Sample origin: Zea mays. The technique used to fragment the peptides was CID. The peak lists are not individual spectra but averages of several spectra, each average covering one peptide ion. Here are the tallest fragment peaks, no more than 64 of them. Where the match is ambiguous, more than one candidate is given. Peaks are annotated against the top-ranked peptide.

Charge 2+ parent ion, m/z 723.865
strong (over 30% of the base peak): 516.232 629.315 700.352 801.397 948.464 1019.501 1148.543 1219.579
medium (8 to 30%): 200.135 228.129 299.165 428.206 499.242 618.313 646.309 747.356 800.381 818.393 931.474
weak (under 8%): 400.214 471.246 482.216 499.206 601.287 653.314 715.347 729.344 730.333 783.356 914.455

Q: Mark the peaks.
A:
200.135,a2
228.129,b2
299.165,b3
400.214,a4
428.206,b4
471.246,a5
482.216,b5-NH3
499.206,y4-NH3
499.242,b5
516.232,y4
601.287,y11-H2O²⁺
618.313,a6
629.315,y5
646.309,b6
700.352,y6
715.347,p-NH3²⁺
729.344,b7-H2O
730.333,b7-NH3
747.356,b7
800.381,b8-H2O
801.397,y7
818.393,b8
914.455,b9-NH3
931.474,b9
948.464,y8
1019.501,y9
1148.543,y10
1219.579,y11

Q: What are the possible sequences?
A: NIAEAFTAIPEDR
Estimated probability: 99%
Lower-ranked matches: n/a

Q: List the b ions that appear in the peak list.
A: b2, b3, b4, b5, b6, b7, b8 and b9.

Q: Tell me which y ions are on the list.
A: y4, y5, y6, y7, y8, y9, y10 and y11.